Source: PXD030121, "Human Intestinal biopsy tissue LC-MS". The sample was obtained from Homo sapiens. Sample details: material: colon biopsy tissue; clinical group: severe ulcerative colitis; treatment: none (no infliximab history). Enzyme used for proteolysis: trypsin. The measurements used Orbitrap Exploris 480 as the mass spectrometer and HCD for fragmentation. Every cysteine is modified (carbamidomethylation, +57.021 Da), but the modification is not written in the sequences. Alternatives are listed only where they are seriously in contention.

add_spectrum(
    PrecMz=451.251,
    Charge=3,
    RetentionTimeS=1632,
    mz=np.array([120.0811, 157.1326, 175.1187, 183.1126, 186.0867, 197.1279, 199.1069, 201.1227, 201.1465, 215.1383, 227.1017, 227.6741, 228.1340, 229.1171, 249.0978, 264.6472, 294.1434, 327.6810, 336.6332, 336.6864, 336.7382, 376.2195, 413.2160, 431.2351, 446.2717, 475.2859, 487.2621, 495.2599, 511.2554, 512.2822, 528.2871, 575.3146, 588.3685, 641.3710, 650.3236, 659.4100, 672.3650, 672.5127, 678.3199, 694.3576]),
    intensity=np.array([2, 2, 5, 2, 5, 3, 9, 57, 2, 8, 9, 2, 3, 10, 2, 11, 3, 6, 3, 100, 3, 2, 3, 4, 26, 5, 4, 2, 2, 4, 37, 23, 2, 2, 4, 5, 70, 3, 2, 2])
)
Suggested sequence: ANVQVAQLPAQGR (confidence 99%)
Modifications: none; Theoretical neutral mass: 1350.7368 Da; Matched intensity: 17%; Backbone bonds with an ion: 7 of 12; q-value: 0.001; Organism: Homo sapiens; Observed mass: 1350.731 Da; Order taken from the database: A1-N2, V3-Q4, A6-Q7, A10-G12
Labelled peaks: 175.1187 (y1); 431.2351 (y4); 528.2871 (y5); 264.6472 (y5++); 641.3710 (y6); 186.0867 (b2); 413.2160 (b4); 512.2822 (b5); 511.2554 (y5-NH3); 495.2599 (b5-NH3)